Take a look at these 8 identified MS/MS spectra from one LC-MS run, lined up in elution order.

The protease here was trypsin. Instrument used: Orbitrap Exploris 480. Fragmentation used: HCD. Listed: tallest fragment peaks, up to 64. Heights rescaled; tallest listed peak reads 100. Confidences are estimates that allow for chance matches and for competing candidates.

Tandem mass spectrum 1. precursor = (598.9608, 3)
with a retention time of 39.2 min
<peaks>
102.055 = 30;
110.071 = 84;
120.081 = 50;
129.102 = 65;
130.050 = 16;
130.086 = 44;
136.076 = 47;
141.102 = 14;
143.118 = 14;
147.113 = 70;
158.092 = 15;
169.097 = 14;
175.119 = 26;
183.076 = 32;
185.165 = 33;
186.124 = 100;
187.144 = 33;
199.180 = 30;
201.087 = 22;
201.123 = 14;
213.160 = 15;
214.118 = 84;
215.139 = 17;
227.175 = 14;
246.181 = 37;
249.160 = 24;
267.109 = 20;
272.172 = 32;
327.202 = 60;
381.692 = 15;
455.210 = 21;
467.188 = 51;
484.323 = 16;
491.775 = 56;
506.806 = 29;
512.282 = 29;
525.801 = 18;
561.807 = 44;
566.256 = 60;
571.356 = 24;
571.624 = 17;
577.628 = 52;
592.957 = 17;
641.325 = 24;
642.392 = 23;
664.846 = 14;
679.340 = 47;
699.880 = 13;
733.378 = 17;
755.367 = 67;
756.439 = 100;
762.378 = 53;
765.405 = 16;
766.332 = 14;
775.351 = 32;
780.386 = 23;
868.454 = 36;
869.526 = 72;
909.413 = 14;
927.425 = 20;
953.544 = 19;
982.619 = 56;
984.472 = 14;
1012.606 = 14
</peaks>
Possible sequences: {"(+42.01)-SAEHVLTM(+15.99)LNEHEVK": 0.99}
Molecular formula: C76H123N21O27S
Calculated monoisotopic mass: 1793.8618 Da
Precursor mass error: -0.7 ppm
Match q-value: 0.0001
Precursor neutral mass: 1793.861 Da
Fragment ions:
<peaks>
102.055 = 30 a1+;
110.071 = 84 immonium H;
120.081 = 50 unknown;
129.102 = 65 y1-H2O+;
130.050 = 16 b1+;
130.086 = 44 y1-NH3+;
136.076 = 47 unknown;
141.102 = 14 unknown;
143.118 = 14 unknown;
147.113 = 70 y1+;
158.092 = 15 unknown;
169.097 = 14 unknown;
175.119 = 26 unknown;
183.076 = 32 b2-H2O+;
185.165 = 33 internal VL-CO;
186.124 = 100 unknown;
187.144 = 33 internal LT-CO;
199.180 = 30 unknown;
201.087 = 22 b2+;
201.123 = 14 unknown;
213.160 = 15 internal VL;
214.118 = 84 unknown;
215.139 = 17 internal LT;
227.175 = 14 unknown;
246.181 = 37 y2+;
249.160 = 24 unknown;
267.109 = 20 internal EH;
272.172 = 32 unknown;
327.202 = 60 unknown;
381.692 = 15 b7-H2O++;
455.210 = 21 b8-H2O++;
467.188 = 51 b4+;
484.323 = 16 unknown;
491.775 = 56 unknown;
506.806 = 29 unknown;
512.282 = 29 y4+;
525.801 = 18 unknown;
561.807 = 44 unknown;
566.256 = 60 b5+;
571.356 = 24 unknown;
571.624 = 17 unknown;
577.628 = 52 p-CH4SO+++;
592.957 = 17 p-H2O+++;
641.325 = 24 y5+;
642.392 = 23 unknown;
664.846 = 14 y11++;
679.340 = 47 b6+;
699.880 = 13 unknown;
733.378 = 17 y12++;
755.367 = 67 y6+;
756.439 = 100 unknown;
762.378 = 53 b7-H2O+;
765.405 = 16 unknown;
766.332 = 14 unknown;
775.351 = 32 b13++;
780.386 = 23 b7+;
868.454 = 36 y7+;
869.526 = 72 unknown;
909.413 = 14 b8-H2O+;
927.425 = 20 b8+;
953.544 = 19 unknown;
982.619 = 56 unknown;
984.472 = 14 unknown;
1012.606 = 14 unknown
</peaks>
Looks chimeric with: NVLINASPIVR (2+), giving y1+ 175.119, b2+ 214.118, b3+ 327.202, y4+ 484.323, y5+ 571.356, y6+ 642.392, y7+ 756.439

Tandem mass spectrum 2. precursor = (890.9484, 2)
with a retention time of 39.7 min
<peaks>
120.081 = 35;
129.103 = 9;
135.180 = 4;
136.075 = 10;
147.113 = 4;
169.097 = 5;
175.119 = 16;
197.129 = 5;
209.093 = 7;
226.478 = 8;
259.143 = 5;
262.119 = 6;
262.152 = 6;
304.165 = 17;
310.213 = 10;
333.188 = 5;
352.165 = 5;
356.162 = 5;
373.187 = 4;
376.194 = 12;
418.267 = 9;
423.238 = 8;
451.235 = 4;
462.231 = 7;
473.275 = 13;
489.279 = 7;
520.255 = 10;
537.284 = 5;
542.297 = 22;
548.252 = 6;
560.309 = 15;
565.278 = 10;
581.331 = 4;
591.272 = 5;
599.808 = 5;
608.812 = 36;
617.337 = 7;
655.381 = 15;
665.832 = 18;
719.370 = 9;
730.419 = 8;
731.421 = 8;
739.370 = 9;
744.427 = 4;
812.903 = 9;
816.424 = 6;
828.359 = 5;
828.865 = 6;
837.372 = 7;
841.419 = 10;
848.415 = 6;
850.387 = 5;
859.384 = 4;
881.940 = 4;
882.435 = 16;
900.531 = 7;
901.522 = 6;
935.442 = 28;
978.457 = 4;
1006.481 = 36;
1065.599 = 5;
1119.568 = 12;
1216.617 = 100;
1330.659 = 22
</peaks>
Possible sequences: {"VGFFNPIASEKEEGTR": 0.99}
Molecular formula: C79H121N21O26
Calculated monoisotopic mass: 1779.8792 Da
Precursor mass error: +1.7 ppm
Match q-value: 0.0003
Precursor neutral mass: 1779.882 Da
Fragment ions:
<peaks>
120.081 = 35 immonium F;
129.103 = 9 a2+;
135.180 = 4 unknown;
136.075 = 10 unknown;
147.113 = 4 unknown;
169.097 = 5 unknown;
175.119 = 16 y1+;
197.129 = 5 unknown;
209.093 = 7 unknown;
226.478 = 8 unknown;
259.143 = 5 y2-NH3+;
262.119 = 6 internal FN;
262.152 = 6 unknown;
304.165 = 17 b3+;
310.213 = 10 unknown;
333.188 = 5 y3+;
352.165 = 5 internal GFF;
356.162 = 5 unknown;
373.187 = 4 unknown;
376.194 = 12 unknown;
418.267 = 9 unknown;
423.238 = 8 a4+;
451.235 = 4 b4+;
462.231 = 7 y4+;
473.275 = 13 unknown;
489.279 = 7 unknown;
520.255 = 10 unknown;
537.284 = 5 a5+;
542.297 = 22 unknown;
548.252 = 6 b5-NH3+;
560.309 = 15 unknown;
565.278 = 10 b5+;
581.331 = 4 unknown;
591.272 = 5 y5+;
599.808 = 5 y11-H2O++;
608.812 = 36 y11++;
617.337 = 7 unknown;
655.381 = 15 unknown;
665.832 = 18 y12++;
719.370 = 9 y6+;
730.419 = 8 unknown;
731.421 = 8 unknown;
739.370 = 9 y13++;
744.427 = 4 unknown;
812.903 = 9 y14++;
816.424 = 6 unknown;
828.359 = 5 unknown;
828.865 = 6 unknown;
837.372 = 7 unknown;
841.419 = 10 y15++;
848.415 = 6 y7+;
850.387 = 5 unknown;
859.384 = 4 unknown;
881.940 = 4 p-H2O++;
882.435 = 16 p-NH3++;
900.531 = 7 unknown;
901.522 = 6 unknown;
935.442 = 28 y8+;
978.457 = 4 unknown;
1006.481 = 36 y9+;
1065.599 = 5 unknown;
1119.568 = 12 y10+;
1216.617 = 100 y11+;
1330.659 = 22 y12+
</peaks>

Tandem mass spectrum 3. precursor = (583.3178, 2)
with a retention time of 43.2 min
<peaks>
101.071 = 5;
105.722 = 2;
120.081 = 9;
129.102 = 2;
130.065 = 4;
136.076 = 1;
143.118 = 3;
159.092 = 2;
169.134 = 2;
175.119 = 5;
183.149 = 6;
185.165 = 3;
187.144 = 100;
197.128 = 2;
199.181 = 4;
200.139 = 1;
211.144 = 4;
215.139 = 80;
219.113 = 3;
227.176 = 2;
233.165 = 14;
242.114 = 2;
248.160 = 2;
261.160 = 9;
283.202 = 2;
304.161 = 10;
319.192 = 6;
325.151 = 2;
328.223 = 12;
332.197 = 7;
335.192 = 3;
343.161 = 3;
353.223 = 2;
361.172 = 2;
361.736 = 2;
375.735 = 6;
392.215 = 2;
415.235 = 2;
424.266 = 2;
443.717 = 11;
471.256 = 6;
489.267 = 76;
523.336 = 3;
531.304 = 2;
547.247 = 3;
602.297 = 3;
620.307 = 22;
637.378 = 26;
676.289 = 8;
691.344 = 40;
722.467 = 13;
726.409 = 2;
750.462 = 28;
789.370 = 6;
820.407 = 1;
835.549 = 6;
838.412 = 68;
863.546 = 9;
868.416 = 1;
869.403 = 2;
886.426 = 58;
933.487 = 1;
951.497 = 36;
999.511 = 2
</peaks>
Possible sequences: {"TLIFAMPGSTK": 0.99}
Molecular formula: C53H88N12O15S
Calculated monoisotopic mass: 1164.6213 Da
Precursor mass error: -0.2 ppm
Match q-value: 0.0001
Precursor neutral mass: 1164.621 Da
Fragment ions:
<peaks>
101.071 = 5 unknown;
105.722 = 2 unknown;
120.081 = 9 immonium F;
129.102 = 2 y1-H2O+;
130.065 = 4 unknown;
136.076 = 1 unknown;
143.118 = 3 unknown;
159.092 = 2 unknown;
169.134 = 2 unknown;
175.119 = 5 unknown;
183.149 = 6 unknown;
185.165 = 3 unknown;
187.144 = 100 a2+;
197.128 = 2 b2-H2O+;
199.181 = 4 internal LI-CO;
200.139 = 1 unknown;
211.144 = 4 unknown;
215.139 = 80 b2+;
219.113 = 3 internal FA;
227.176 = 2 internal LI;
233.165 = 14 internal IF-CO;
242.114 = 2 internal PGS;
248.160 = 2 y2+;
261.160 = 9 internal IF;
283.202 = 2 unknown;
304.161 = 10 unknown;
319.192 = 6 unknown;
325.151 = 2 unknown;
328.223 = 12 b3+;
332.197 = 7 internal IFA;
335.192 = 3 y3+;
343.161 = 3 internal PGST;
353.223 = 2 unknown;
361.172 = 2 unknown;
361.736 = 2 unknown;
375.735 = 6 unknown;
392.215 = 2 y4+;
415.235 = 2 unknown;
424.266 = 2 unknown;
443.717 = 11 unknown;
471.256 = 6 y5-H2O+;
489.267 = 76 y5+;
523.336 = 3 unknown;
531.304 = 2 unknown;
547.247 = 3 unknown;
602.297 = 3 y6-H2O+;
620.307 = 22 y6+;
637.378 = 26 unknown;
676.289 = 8 unknown;
691.344 = 40 y7+;
722.467 = 13 unknown;
726.409 = 2 unknown;
750.462 = 28 unknown;
789.370 = 6 unknown;
820.407 = 1 y8-H2O+;
835.549 = 6 unknown;
838.412 = 68 y8+;
863.546 = 9 unknown;
868.416 = 1 unknown;
869.403 = 2 unknown;
886.426 = 58 unknown;
933.487 = 1 y9-H2O+;
951.497 = 36 y9+;
999.511 = 2 unknown
</peaks>
Looks chimeric with: GRPIVNLLPLEQDER (3+), giving y1+ 175.119, y2+ 304.161, b4+ 424.266, b5+ 523.336, y4+ 547.247, b6+ 637.378, y5+ 676.289, b7+ 750.462, y6+ 789.370, b8+ 863.546, y7+ 886.426, y8+ 999.511

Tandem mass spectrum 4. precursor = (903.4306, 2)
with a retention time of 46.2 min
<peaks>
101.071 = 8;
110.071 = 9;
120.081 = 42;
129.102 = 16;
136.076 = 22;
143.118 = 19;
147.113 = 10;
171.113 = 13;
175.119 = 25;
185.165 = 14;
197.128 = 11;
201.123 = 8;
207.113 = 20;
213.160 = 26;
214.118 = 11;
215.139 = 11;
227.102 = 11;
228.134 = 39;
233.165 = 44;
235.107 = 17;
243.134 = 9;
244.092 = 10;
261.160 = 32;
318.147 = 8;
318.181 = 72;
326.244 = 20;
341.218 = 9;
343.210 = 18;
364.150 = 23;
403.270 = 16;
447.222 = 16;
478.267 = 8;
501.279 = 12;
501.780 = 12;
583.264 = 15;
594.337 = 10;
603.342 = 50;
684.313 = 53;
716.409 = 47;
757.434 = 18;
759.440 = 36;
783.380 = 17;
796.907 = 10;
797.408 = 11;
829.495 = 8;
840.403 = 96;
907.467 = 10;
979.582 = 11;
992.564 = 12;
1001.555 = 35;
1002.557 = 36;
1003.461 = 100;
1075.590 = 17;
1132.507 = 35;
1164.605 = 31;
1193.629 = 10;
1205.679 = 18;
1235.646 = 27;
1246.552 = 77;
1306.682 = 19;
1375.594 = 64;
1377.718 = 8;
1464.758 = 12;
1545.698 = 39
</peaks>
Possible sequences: {"IFGLENEYGVTC(+57.02)TFR": 0.99}
Molecular formula: C81H120N20O25S
Calculated monoisotopic mass: 1804.8454 Da
Precursor mass error: +0.7 ppm
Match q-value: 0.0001
Precursor neutral mass: 1804.847 Da
Fragment ions:
<peaks>
101.071 = 8 unknown;
110.071 = 9 unknown;
120.081 = 42 immonium F;
129.102 = 16 unknown;
136.076 = 22 immonium Y;
143.118 = 19 internal GL-CO;
147.113 = 10 unknown;
171.113 = 13 internal GL;
175.119 = 25 y1+;
185.165 = 14 unknown;
197.128 = 11 unknown;
201.123 = 8 internal VT;
207.113 = 20 unknown;
213.160 = 26 unknown;
214.118 = 11 unknown;
215.139 = 11 internal LE-CO;
227.102 = 11 unknown;
228.134 = 39 unknown;
233.165 = 44 a2+;
235.107 = 17 unknown;
243.134 = 9 internal LE;
244.092 = 10 internal EN;
261.160 = 32 b2+;
318.147 = 8 unknown;
318.181 = 72 b3+;
326.244 = 20 unknown;
341.218 = 9 unknown;
343.210 = 18 unknown;
364.150 = 23 unknown;
403.270 = 16 unknown;
447.222 = 16 internal FGLE;
478.267 = 8 unknown;
501.279 = 12 unknown;
501.780 = 12 unknown;
583.264 = 15 y4+;
594.337 = 10 unknown;
603.342 = 50 unknown;
684.313 = 53 y5+;
716.409 = 47 unknown;
757.434 = 18 unknown;
759.440 = 36 unknown;
783.380 = 17 y6+;
796.907 = 10 unknown;
797.408 = 11 unknown;
829.495 = 8 unknown;
840.403 = 96 y7+;
907.467 = 10 unknown;
979.582 = 11 unknown;
992.564 = 12 unknown;
1001.555 = 35 unknown;
1002.557 = 36 unknown;
1003.461 = 100 y8+;
1075.590 = 17 unknown;
1132.507 = 35 y9+;
1164.605 = 31 unknown;
1193.629 = 10 unknown;
1205.679 = 18 unknown;
1235.646 = 27 unknown;
1246.552 = 77 y10+;
1306.682 = 19 unknown;
1375.594 = 64 y11+;
1377.718 = 8 unknown;
1464.758 = 12 unknown;
1545.698 = 39 y13+
</peaks>

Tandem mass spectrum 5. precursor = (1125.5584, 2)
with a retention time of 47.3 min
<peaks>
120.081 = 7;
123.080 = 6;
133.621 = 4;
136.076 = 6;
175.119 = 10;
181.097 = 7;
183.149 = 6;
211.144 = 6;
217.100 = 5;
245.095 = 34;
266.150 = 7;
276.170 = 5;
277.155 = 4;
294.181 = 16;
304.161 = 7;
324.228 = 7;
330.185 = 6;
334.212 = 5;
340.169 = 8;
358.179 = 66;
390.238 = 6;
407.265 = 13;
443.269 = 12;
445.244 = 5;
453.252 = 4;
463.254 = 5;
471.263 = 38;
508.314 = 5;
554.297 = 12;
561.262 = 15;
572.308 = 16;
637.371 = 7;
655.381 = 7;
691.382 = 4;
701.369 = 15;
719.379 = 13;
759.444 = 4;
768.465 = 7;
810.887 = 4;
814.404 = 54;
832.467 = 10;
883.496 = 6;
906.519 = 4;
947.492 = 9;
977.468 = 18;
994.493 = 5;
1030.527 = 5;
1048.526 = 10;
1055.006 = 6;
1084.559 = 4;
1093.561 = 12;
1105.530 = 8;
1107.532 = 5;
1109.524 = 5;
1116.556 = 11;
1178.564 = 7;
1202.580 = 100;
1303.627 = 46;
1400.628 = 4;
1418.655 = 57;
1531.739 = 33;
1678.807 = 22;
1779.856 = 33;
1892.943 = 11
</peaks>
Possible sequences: {"M(+15.99)PIITFIDTPGAYPGVGAEER": 0.99}
Molecular formula: C101H156N24O32S
Calculated monoisotopic mass: 2249.1038 Da
Precursor mass error: -0.7 ppm
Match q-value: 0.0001
Precursor neutral mass: 2249.102 Da
Fragment ions:
<peaks>
120.081 = 7 immonium F;
123.080 = 6 unknown;
133.621 = 4 unknown;
136.076 = 6 immonium Y;
175.119 = 10 y1+;
181.097 = 7 b2-CH4SO+;
183.149 = 6 internal PI-CO;
211.144 = 6 internal PI;
217.100 = 5 a2+;
245.095 = 34 b2+;
266.150 = 7 unknown;
276.170 = 5 unknown;
277.155 = 4 unknown;
294.181 = 16 b3-CH4SO+;
304.161 = 7 y2+;
324.228 = 7 internal PII;
330.185 = 6 a3+;
334.212 = 5 unknown;
340.169 = 8 b3-H2O+;
358.179 = 66 b3+;
390.238 = 6 unknown;
407.265 = 13 b4-CH4SO+;
443.269 = 12 a4+;
445.244 = 5 unknown;
453.252 = 4 b4-H2O+;
463.254 = 5 unknown;
471.263 = 38 b4+;
508.314 = 5 b5-CH4SO+;
554.297 = 12 b5-H2O+;
561.262 = 15 y5+;
572.308 = 16 b5+;
637.371 = 7 unknown;
655.381 = 7 b6-CH4SO+;
691.382 = 4 a6+;
701.369 = 15 b6-H2O+;
719.379 = 13 b6+;
759.444 = 4 unknown;
768.465 = 7 b7-CH4SO+;
810.887 = 4 unknown;
814.404 = 54 y8+;
832.467 = 10 b7+;
883.496 = 6 b8-CH4SO+;
906.519 = 4 unknown;
947.492 = 9 b8+;
977.468 = 18 y9+;
994.493 = 5 unknown;
1030.527 = 5 b9-H2O+;
1048.526 = 10 unknown;
1055.006 = 6 unknown;
1084.559 = 4 unknown;
1093.561 = 12 p-CH4SO++;
1105.530 = 8 y11+;
1107.532 = 5 unknown;
1109.524 = 5 unknown;
1116.556 = 11 p-H2O++;
1178.564 = 7 unknown;
1202.580 = 100 y12+;
1303.627 = 46 y13+;
1400.628 = 4 unknown;
1418.655 = 57 y14+;
1531.739 = 33 y15+;
1678.807 = 22 y16+;
1779.856 = 33 y17+;
1892.943 = 11 y18+
</peaks>

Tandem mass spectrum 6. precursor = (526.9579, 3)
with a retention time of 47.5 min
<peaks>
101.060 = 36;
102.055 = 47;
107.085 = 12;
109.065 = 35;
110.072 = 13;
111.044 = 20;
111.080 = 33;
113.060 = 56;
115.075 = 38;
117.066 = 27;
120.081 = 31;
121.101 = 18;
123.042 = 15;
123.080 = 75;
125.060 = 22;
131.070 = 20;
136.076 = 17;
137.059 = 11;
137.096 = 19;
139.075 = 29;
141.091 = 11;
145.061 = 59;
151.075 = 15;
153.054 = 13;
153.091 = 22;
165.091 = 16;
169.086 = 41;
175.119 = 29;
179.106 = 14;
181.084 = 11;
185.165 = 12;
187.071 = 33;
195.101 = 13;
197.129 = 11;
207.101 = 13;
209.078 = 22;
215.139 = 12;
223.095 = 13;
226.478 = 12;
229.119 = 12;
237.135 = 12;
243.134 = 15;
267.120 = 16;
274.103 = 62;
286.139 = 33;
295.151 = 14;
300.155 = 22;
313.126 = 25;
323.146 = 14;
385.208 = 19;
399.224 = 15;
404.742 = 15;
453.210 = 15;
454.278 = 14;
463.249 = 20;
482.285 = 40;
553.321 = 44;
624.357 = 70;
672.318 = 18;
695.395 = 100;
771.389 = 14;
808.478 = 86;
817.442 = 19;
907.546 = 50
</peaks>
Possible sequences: {"SGELDAVVLAAAGLHR": 0.99}
Molecular formula: C68H115N21O22
Calculated monoisotopic mass: 1577.8526 Da
Precursor mass error: -0.4 ppm
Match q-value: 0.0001
Precursor neutral mass: 1577.852 Da
Fragment ions:
<peaks>
101.060 = 36 unknown;
102.055 = 47 immonium E;
107.085 = 12 unknown;
109.065 = 35 unknown;
110.072 = 13 immonium H;
111.044 = 20 unknown;
111.080 = 33 unknown;
113.060 = 56 unknown;
115.075 = 38 unknown;
117.066 = 27 a2+;
120.081 = 31 unknown;
121.101 = 18 unknown;
123.042 = 15 unknown;
123.080 = 75 unknown;
125.060 = 22 unknown;
131.070 = 20 unknown;
136.076 = 17 unknown;
137.059 = 11 unknown;
137.096 = 19 unknown;
139.075 = 29 unknown;
141.091 = 11 unknown;
145.061 = 59 b2+;
151.075 = 15 unknown;
153.054 = 13 unknown;
153.091 = 22 unknown;
165.091 = 16 unknown;
169.086 = 41 unknown;
175.119 = 29 y1+;
179.106 = 14 unknown;
181.084 = 11 unknown;
185.165 = 12 unknown;
187.071 = 33 unknown;
195.101 = 13 unknown;
197.129 = 11 unknown;
207.101 = 13 unknown;
209.078 = 22 unknown;
215.139 = 12 unknown;
223.095 = 13 unknown;
226.478 = 12 unknown;
229.119 = 12 unknown;
237.135 = 12 unknown;
243.134 = 15 unknown;
267.120 = 16 unknown;
274.103 = 62 b3+;
286.139 = 33 internal DAV;
295.151 = 14 y2-NH3+;
300.155 = 22 internal GEL;
313.126 = 25 unknown;
323.146 = 14 unknown;
385.208 = 19 internal DAVV;
399.224 = 15 internal LDAV;
404.742 = 15 y8++;
453.210 = 15 unknown;
454.278 = 14 y9++;
463.249 = 20 unknown;
482.285 = 40 y4+;
553.321 = 44 y5+;
624.357 = 70 y6+;
672.318 = 18 b7+;
695.395 = 100 y7+;
771.389 = 14 b8+;
808.478 = 86 y8+;
817.442 = 19 unknown;
907.546 = 50 y9+
</peaks>

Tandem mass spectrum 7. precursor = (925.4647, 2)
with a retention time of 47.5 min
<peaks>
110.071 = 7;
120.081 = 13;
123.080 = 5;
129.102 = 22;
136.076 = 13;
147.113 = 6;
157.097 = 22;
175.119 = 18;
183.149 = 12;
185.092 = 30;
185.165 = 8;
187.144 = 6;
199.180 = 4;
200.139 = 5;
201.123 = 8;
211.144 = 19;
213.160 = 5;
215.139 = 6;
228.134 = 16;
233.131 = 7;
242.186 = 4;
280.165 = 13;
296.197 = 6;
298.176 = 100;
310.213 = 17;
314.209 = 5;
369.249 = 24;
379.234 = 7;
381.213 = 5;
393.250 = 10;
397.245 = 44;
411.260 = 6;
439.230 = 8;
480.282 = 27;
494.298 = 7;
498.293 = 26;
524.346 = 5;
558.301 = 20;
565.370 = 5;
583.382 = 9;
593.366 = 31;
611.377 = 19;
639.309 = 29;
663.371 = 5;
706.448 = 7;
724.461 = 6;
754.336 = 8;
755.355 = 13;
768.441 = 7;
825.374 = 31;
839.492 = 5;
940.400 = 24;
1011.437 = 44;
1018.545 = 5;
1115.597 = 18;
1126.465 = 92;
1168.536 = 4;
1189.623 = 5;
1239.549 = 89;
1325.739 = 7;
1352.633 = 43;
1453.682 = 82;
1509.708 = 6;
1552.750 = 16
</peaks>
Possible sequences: {"SPLVTLLDADADAETYR": 0.99}
Molecular formula: C80H128N20O30
Calculated monoisotopic mass: 1848.9105 Da
Precursor mass error: +2.3 ppm
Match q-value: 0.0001
Precursor neutral mass: 1848.915 Da
Fragment ions:
<peaks>
110.071 = 7 unknown;
120.081 = 13 unknown;
123.080 = 5 unknown;
129.102 = 22 unknown;
136.076 = 13 immonium Y;
147.113 = 6 unknown;
157.097 = 22 a2+;
175.119 = 18 y1+;
183.149 = 12 internal PL-CO;
185.092 = 30 b2+;
185.165 = 8 internal LV-CO;
187.144 = 6 internal TL-CO;
199.180 = 4 unknown;
200.139 = 5 unknown;
201.123 = 8 internal VT;
211.144 = 19 internal PL;
213.160 = 5 internal LV;
215.139 = 6 internal TL;
228.134 = 16 unknown;
233.131 = 7 unknown;
242.186 = 4 unknown;
280.165 = 13 b3-H2O+;
296.197 = 6 internal LVT-H2O;
298.176 = 100 b3+;
310.213 = 17 internal PLV;
314.209 = 5 internal LVT;
369.249 = 24 a4+;
379.234 = 7 b4-H2O+;
381.213 = 5 unknown;
393.250 = 10 unknown;
397.245 = 44 b4+;
411.260 = 6 internal PLVT;
439.230 = 8 y3+;
480.282 = 27 b5-H2O+;
494.298 = 7 unknown;
498.293 = 26 b5+;
524.346 = 5 internal PLVTL;
558.301 = 20 unknown;
565.370 = 5 unknown;
583.382 = 9 a6+;
593.366 = 31 b6-H2O+;
611.377 = 19 b6+;
639.309 = 29 y5+;
663.371 = 5 unknown;
706.448 = 7 b7-H2O+;
724.461 = 6 b7+;
754.336 = 8 y6+;
755.355 = 13 unknown;
768.441 = 7 unknown;
825.374 = 31 y7+;
839.492 = 5 b8+;
940.400 = 24 y8+;
1011.437 = 44 y9+;
1018.545 = 5 unknown;
1115.597 = 18 unknown;
1126.465 = 92 y10+;
1168.536 = 4 unknown;
1189.623 = 5 unknown;
1239.549 = 89 y11+;
1325.739 = 7 unknown;
1352.633 = 43 y12+;
1453.682 = 82 y13+;
1509.708 = 6 unknown;
1552.750 = 16 y14+
</peaks>

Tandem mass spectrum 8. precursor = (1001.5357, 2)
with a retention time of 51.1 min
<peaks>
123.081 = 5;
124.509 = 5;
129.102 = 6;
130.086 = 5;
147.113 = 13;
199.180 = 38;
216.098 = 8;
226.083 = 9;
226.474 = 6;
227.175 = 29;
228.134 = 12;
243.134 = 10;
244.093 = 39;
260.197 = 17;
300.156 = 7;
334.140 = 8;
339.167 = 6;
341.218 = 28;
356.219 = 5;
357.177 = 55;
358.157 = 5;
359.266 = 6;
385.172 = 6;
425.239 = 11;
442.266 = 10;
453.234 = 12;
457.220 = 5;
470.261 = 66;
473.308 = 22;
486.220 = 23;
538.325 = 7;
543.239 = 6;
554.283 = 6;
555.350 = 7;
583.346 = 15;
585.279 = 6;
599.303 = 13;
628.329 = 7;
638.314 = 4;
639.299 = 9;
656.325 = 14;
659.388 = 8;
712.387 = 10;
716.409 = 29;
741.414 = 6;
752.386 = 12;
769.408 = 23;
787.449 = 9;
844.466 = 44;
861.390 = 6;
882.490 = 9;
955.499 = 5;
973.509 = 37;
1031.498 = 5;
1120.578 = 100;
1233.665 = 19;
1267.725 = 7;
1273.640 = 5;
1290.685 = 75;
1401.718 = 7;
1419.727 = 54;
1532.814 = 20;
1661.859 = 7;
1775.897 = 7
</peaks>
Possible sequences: {"IINELEGIFEGAGWNVIK": 0.99}
Molecular formula: C93H144N22O27
Calculated monoisotopic mass: 2001.0571 Da
Precursor mass error: -0.1 ppm
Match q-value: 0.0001
Precursor neutral mass: 2001.057 Da
Fragment ions:
<peaks>
123.081 = 5 unknown;
124.509 = 5 unknown;
129.102 = 6 y1-H2O+;
130.086 = 5 y1-NH3+;
147.113 = 13 y1+;
199.180 = 38 a2+;
216.098 = 8 internal NE-CO;
226.083 = 9 internal NE-H2O;
226.474 = 6 unknown;
227.175 = 29 b2+;
228.134 = 12 internal IN;
243.134 = 10 internal EL;
244.093 = 39 internal NE;
260.197 = 17 y2+;
300.156 = 7 internal LEG;
334.140 = 8 internal FEG;
339.167 = 6 internal INE-H2O;
341.218 = 28 b3+;
356.219 = 5 unknown;
357.177 = 55 internal INE;
358.157 = 5 unknown;
359.266 = 6 y3+;
385.172 = 6 unknown;
425.239 = 11 unknown;
442.266 = 10 a4+;
453.234 = 12 b4-NH3+;
457.220 = 5 internal GWNV;
470.261 = 66 b4+;
473.308 = 22 y4+;
486.220 = 23 internal NELE;
538.325 = 7 unknown;
543.239 = 6 unknown;
554.283 = 6 unknown;
555.350 = 7 a5+;
583.346 = 15 b5+;
585.279 = 6 unknown;
599.303 = 13 unknown;
628.329 = 7 unknown;
638.314 = 4 unknown;
639.299 = 9 unknown;
656.325 = 14 unknown;
659.388 = 8 y5+;
712.387 = 10 b6+;
716.409 = 29 y6+;
741.414 = 6 a7+;
752.386 = 12 b7-NH3+;
769.408 = 23 b7+;
787.449 = 9 y7+;
844.466 = 44 y8+;
861.390 = 6 unknown;
882.490 = 9 b8+;
955.499 = 5 y9-H2O+;
973.509 = 37 y9+;
1031.498 = 5 unknown;
1120.578 = 100 y10+;
1233.665 = 19 y11+;
1267.725 = 7 unknown;
1273.640 = 5 unknown;
1290.685 = 75 y12+;
1401.718 = 7 y13-H2O+;
1419.727 = 54 y13+;
1532.814 = 20 y14+;
1661.859 = 7 y15+;
1775.897 = 7 y16+
</peaks>